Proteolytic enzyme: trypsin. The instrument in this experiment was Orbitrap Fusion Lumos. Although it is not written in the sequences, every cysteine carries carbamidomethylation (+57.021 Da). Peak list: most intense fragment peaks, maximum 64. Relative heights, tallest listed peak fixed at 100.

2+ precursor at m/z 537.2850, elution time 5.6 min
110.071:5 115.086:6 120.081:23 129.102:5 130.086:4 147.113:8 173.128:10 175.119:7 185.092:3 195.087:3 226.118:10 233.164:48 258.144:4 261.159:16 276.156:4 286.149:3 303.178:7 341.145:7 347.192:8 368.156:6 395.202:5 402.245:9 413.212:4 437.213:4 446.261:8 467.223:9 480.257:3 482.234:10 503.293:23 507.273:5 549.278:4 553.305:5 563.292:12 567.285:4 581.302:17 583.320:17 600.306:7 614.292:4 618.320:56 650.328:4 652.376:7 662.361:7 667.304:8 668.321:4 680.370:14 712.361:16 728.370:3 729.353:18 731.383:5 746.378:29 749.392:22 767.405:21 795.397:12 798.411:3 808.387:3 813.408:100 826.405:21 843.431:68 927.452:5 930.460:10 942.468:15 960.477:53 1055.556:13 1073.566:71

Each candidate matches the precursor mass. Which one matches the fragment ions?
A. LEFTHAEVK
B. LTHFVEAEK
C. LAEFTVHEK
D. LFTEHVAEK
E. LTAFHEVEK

Select D (LFTEHVAEK). The number of matched b and y ions is 5 for A, 6 for B, 6 for C, 11 for D and 5 for E.

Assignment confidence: secure, 99%
Annotation:
y1 +K 147.11
y2 +E 276.16
y3 +A 347.19
y4 +V 446.26
y5 +H 583.32
y6 +E 712.36
y7 +T 813.41
y8 +F 960.48
b2 +LF 261.16
b7 798.41
b8 +E 927.45
y1-H2O 129.10
y1-NH3 130.09
y2-H2O 258.14
y7-H2O 795.40
y8-H2O 942.47
a2 233.16
precursor 1073.57
internal-TEH 368.16
internal-EHVA 437.21
internal-TEHV 467.22
H immonium 110.07
F immonium 120.08